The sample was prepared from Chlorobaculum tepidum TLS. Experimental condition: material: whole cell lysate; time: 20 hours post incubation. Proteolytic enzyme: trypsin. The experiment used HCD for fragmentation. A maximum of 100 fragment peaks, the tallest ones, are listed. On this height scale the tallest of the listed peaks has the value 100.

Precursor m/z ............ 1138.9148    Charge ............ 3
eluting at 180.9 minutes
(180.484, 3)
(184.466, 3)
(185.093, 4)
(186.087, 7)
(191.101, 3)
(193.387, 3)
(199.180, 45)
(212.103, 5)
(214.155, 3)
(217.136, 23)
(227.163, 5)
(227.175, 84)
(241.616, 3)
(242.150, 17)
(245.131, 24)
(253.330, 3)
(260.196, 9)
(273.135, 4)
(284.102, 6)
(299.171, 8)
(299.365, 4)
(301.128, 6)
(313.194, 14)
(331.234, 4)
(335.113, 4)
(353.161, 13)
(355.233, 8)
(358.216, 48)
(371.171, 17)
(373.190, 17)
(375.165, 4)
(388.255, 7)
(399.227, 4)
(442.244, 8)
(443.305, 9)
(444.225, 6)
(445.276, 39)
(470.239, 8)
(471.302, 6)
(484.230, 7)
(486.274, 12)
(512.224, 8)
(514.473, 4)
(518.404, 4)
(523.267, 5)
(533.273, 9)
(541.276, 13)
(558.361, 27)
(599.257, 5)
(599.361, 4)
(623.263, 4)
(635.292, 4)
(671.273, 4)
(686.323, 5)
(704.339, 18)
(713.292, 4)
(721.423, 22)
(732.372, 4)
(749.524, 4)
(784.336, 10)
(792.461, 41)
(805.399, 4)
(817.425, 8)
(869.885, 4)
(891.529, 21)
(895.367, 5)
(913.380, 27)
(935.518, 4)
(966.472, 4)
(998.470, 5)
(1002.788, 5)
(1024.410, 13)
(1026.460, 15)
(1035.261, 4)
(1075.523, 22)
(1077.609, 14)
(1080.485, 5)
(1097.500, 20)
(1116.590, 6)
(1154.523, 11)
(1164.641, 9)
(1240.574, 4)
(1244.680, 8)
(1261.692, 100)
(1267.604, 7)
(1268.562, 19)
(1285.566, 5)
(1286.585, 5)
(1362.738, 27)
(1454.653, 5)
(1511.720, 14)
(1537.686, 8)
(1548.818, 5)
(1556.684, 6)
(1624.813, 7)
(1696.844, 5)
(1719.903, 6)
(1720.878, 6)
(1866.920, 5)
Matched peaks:
mz,ion
260.196,y2
331.234,y3
388.255,y4
445.276,y5
558.361,y6
721.423,y7
792.461,y8
891.529,y9
1077.609,y10
1164.641,y11
1261.692,y12
1362.738,y13
1548.818,y14
227.175,b2
358.216,b3
471.302,b4
599.361,b5
1511.720,b14
1624.813,b15
1866.920,b18
199.180,a2
443.305,a4
185.093,PS internal
186.087,GGA internal
212.103,PN internal
214.155,IQ-CO internal
217.136,LM-CO internal
242.150,IQ internal
245.131,LM internal
273.135,YH-CO internal
299.171,IGGA internal
301.128,YH internal
353.161,PSW-H2O internal
371.171,PSW internal
373.190,MIQ internal
375.165,PNY internal
444.225,SWVA internal
470.239,MIQP internal
486.274,LMIQ internal
512.224,PNYH internal
541.276,PSWVA internal
599.257,PNYHS internal
704.339,PSWVAY internal
Peptide call: ILMIQPNYHSGGAEIAGNWTPSWVAYIGGALK, firm, 99%
Chemical formula: C158H236N40O43S; Precursor error: -0.1 ppm; Cleavages seen: 19 of 31; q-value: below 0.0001; Species: Chlorobaculum tepidum; Order not fixed by the main ion series: P6-E14, A16-N18, L31-K32